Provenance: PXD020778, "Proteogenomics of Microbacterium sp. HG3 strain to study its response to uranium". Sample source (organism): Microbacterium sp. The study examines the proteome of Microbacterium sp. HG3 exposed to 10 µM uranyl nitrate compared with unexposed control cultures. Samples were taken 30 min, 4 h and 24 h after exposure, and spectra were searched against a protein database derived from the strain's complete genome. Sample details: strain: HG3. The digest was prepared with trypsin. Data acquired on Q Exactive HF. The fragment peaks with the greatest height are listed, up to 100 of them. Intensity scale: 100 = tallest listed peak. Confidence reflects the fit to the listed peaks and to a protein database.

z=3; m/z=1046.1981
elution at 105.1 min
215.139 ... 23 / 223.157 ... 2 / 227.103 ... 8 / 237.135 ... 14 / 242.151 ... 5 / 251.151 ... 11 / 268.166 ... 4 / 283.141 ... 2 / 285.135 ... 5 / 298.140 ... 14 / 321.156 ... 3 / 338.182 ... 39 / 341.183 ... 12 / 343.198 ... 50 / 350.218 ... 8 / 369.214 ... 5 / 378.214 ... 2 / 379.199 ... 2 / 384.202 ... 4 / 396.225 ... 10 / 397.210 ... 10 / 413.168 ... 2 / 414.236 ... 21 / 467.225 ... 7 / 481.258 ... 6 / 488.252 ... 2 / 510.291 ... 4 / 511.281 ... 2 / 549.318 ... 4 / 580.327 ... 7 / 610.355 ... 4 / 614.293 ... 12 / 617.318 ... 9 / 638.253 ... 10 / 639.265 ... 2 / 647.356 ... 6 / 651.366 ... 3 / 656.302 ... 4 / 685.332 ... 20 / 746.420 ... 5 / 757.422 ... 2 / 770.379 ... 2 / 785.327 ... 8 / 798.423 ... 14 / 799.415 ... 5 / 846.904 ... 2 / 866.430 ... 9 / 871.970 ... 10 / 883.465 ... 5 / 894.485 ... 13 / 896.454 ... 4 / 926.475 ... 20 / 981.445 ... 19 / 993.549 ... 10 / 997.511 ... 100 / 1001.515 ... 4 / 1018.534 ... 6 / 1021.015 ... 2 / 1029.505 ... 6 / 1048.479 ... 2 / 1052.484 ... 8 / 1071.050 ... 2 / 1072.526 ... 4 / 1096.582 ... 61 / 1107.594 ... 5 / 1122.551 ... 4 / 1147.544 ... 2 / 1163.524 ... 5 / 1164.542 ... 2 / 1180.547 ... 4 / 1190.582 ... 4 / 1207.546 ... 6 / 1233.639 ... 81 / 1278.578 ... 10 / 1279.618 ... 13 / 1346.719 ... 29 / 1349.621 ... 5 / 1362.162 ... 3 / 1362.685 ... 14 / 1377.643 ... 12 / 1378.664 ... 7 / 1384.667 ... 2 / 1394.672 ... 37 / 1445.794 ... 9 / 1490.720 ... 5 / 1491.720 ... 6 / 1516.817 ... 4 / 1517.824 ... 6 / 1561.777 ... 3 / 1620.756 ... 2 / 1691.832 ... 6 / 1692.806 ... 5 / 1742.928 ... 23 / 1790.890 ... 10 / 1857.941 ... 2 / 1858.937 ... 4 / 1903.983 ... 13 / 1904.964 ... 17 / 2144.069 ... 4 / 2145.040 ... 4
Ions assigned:
338.182 → y2 +YR
467.225 → y3 +E
614.293 → y4 +F
685.332 → y5 +A
798.423 → y6 +L
926.475 → y7 +Q
997.511 → y8 +A
1096.582 → y9 +V
1233.639 → y10 +H
617.318 → y10(2+)
1346.719 → y11 +I
1445.794 → y12 +V
1516.817 → y13 +A
1742.928 → y15 +PE
871.970 → y15(2+)
1857.941 → y16 +D
2144.069 → y19 +NGD
1072.526 → y19(2+)
1190.582 → y21(2+) +HV
1362.162 → y24(2+) +PVF
215.139 → b2 +TI
343.198 → b3 +Q
414.236 → b4 +A
511.281 → b5 +P
610.355 → b6 +V
757.422 → b7 +F
894.485 → b8 +H
993.549 → b9 +V
1107.594 → b10 +N
1394.672 → b13 +GDD
1491.720 → b14 +P
1620.756 → b15 +E
1790.890 → b17 +AV
1903.983 → b18 +I
1021.015 → b19(2+) +H
321.156 → y2-NH3
396.225 → b4-H2O
397.210 → b4-NH3
1377.643 → b13-NH3
223.157 → int IH-CO
227.103 → int PE
237.135 → int HV
242.151 → int IQ
251.151 → int IH
268.166 → int APV
285.135 → int FH
298.140 → int PEA
350.218 → int VIH
384.202 → int VFH
413.168 → int DPEA
481.258 → int PVFH
510.291 → int PEAVI
580.327 → int PVFHV
647.356 → int PEAVIH
1517.824 → y13 13C
1858.937 → y16 13C
Best match: TIQAPVFHVNGDDPEAVIHVAQLAFEYR, 0.99
Modified residues: none
Monoisotopic mass: 3135.5778 Da
Backbone bonds with an ion: 24 of 27
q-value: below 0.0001
Observed mass: 3135.572 Da